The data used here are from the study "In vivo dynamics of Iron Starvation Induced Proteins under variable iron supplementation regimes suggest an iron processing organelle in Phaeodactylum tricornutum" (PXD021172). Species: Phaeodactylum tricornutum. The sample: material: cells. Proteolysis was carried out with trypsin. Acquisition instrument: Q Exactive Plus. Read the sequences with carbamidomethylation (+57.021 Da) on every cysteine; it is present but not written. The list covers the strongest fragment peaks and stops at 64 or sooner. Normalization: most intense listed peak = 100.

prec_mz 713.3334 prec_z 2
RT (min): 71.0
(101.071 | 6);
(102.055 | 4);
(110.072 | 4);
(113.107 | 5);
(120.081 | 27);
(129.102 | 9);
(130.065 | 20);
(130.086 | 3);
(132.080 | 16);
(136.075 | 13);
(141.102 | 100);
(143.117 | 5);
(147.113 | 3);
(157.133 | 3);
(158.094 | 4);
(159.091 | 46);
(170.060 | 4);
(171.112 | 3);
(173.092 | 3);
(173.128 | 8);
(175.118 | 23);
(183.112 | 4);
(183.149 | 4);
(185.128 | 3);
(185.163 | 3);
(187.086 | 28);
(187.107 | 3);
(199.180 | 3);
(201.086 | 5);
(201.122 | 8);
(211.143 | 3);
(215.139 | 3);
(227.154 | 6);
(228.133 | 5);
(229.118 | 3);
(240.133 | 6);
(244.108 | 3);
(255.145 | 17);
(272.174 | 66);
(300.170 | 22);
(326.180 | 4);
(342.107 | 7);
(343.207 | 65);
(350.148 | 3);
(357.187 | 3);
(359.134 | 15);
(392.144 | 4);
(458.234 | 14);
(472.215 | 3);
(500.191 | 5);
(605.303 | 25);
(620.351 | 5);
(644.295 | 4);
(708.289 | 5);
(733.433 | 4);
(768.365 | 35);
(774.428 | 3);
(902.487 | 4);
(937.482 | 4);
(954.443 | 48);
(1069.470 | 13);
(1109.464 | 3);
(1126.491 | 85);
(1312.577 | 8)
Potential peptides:
- LWGDWYFDAPR, high
PTMs: none | Molecular formula: C70H88N16O17 | Precursor mass error: +0.6 ppm | Cleavages seen: 10 of 10 | Species: Phaeodactylum tricornutum | Stretches of unproven order: none
Ions assigned:
- y1 +R, 175.118
- y2 +P, 272.174
- y3 +A, 343.207
- y4 +D, 458.234
- y5 +F, 605.303
- y6 +Y, 768.365
- y7 +W, 954.443
- y8 +D, 1069.470
- y9 +G, 1126.491
- y10 +W, 1312.577
- b2 +LW, 300.170
- b3 +G, 357.187
- b4 +D, 472.215
- y1-17, 158.094
- y2-17, 255.145
- y3-17, 326.180
- y9-17, 1109.464
- int. WG, 244.108
- int. WY, 350.148
- int. WGD, 359.134
- F immonium, 120.081
- Y immonium, 136.075
- W immonium, 159.091